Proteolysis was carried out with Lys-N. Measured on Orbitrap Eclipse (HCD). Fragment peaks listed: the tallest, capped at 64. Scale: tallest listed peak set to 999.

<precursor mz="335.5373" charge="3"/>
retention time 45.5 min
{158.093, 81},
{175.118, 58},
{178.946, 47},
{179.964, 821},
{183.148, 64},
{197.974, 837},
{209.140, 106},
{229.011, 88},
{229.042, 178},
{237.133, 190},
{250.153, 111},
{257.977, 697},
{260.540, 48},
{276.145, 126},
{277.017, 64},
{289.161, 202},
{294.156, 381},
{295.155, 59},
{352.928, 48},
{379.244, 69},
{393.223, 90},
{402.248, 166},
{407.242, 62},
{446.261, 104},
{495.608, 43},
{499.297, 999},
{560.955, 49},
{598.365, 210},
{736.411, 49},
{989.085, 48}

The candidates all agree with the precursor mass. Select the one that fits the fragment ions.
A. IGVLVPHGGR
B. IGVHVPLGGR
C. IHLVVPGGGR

Answer: B (IGVHVPLGGR).

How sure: firm
Annotated peaks: 158.093 [y1-NH3], 175.118 [y1], 250.153 [y5++], 289.161 [y3], 294.156 [GVH internal], 379.244 [a4], 393.223 [GVHV internal], 402.248 [y4], 407.242 [b4], 446.261 [y9++], 499.297 [y5], 598.365 [y6]